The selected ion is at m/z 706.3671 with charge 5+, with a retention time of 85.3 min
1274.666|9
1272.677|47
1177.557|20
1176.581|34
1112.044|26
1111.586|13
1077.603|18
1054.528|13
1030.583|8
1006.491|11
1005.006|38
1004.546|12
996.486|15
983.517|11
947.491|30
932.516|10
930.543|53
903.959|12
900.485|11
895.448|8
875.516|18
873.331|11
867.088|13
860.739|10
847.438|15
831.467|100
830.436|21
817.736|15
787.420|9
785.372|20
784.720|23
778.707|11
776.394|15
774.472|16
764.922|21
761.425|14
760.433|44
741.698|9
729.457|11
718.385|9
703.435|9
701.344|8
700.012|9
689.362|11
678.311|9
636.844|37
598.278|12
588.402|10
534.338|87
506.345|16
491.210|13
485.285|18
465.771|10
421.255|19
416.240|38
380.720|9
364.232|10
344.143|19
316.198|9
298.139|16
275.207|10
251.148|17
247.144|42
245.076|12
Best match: LHLGIPEAVFVEDVDSFMKQPGNETADTVLKK - 0.99
Mass error: -0.8 ppm
Explained intensity: 76%
Bonds covered: 24 of 31
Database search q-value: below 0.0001
Protein match: Prefoldin subunit 3 (VBP1, P61758)
Location: 21-52
Order not fixed by the main ion series: L1-H2, K19-Q20, P21-N23, T28-L30
Identified fragments:
int ED	245.076
int VF	247.144
b2	251.148
y2	275.207
int PEA	298.139
b6^2	316.198
int VED	344.143
b3	364.232
b7^2	380.720
b8^2	416.240
b4	421.255
b9^2	465.771
int FVED	491.210
a5	506.345
b5	534.338
y5	588.402
y12^2	636.844
y6	703.435
y20^3	741.698
b7	760.433
y14^2	764.922
y7	774.472
y21^3	784.720
y22^3	817.736
y15^2	830.436
b8	831.467
y8	875.516
y16-17^2	895.448
y16^2	903.959
b9	930.543
y17^2	947.491
y18-17^2	996.486
y9	1004.546
y18^2	1005.006
y19^2	1054.528
b10	1077.603
y20^2	1112.044
y21^2	1176.581
y12	1272.677

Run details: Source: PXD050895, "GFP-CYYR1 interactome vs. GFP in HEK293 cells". Sample source (organism): Homo sapiens. Sample conditions: strain: HEK293; material: cell lysate; extract: GFP-Trap affinity pull-down. Digest: trypsin. Spectra from Q Exactive HF-X, fragmentation method HCD.